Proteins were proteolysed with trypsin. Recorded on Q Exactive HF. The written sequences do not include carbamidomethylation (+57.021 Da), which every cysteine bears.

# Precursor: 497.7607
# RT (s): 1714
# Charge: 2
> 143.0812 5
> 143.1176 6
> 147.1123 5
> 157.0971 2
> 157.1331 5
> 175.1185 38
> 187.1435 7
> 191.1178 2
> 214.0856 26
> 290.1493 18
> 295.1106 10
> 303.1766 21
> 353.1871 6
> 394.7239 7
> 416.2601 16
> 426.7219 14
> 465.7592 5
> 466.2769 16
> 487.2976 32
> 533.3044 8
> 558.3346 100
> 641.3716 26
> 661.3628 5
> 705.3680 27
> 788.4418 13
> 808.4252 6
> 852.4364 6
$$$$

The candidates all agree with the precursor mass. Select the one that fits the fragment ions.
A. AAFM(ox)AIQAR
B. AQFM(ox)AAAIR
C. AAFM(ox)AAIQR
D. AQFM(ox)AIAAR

AAFM(ox)AAIQR (C). b and y ions matched in the spectrum: 9 for A, 1 for B, 11 for C and 1 for D.

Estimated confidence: 99%
Annotated peaks: b2+ = 143.0812; y1+ = 175.1185; b3+ = 290.1493; internal-FM(ox) = 295.1106; y2+ = 303.1766; y6++ = 353.1871; y7-CH4SO++ = 394.7239; y3+ = 416.2601; y7++ = 426.7219; prec-CH4SO++ = 465.7592; y4+ = 487.2976; y5+ = 558.3346; y6-CH4SO+ = 641.3716; y6+ = 705.3680; y7-CH4SO+ = 788.4418; y7+ = 852.4364